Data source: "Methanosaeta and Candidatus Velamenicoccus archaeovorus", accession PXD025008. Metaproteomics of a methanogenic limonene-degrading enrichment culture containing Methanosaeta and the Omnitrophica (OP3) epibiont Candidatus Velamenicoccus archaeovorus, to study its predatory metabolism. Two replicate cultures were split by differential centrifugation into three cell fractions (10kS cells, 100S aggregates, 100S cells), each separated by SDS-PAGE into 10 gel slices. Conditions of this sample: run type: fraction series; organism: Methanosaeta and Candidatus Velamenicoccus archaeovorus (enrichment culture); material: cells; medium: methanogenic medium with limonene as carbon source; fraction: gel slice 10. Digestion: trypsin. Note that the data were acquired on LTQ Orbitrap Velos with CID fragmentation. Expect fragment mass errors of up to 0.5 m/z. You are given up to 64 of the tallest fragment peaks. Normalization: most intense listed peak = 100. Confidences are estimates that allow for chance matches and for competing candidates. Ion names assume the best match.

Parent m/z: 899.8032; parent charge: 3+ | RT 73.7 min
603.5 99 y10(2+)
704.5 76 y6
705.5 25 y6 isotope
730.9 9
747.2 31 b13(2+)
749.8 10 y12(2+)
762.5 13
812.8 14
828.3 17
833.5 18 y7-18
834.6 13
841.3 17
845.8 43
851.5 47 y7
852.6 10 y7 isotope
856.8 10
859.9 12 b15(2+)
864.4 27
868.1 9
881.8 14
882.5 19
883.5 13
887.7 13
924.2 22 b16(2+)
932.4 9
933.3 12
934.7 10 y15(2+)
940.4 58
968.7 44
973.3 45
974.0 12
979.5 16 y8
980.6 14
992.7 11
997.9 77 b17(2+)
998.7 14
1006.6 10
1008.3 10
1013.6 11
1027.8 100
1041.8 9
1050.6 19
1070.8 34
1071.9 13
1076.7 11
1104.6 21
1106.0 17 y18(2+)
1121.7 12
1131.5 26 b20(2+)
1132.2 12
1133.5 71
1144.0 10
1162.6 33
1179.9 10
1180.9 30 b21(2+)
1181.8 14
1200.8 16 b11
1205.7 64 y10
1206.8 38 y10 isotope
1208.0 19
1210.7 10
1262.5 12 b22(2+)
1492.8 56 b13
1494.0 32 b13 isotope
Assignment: IAVGFNLDKIEYEPEQFPGLVYR
Certainty: 99%
Molecular formula: C127H189N29O36; Precursor error: +1.0 ppm; Explained intensity: 46%; Bonds covered: 10 of 22; Observed mass: 2696.388 Da; Residues the ladder does not order: I1-F5, N6-D8, K9-E11, Y12-E13, P14-E15, P18-L20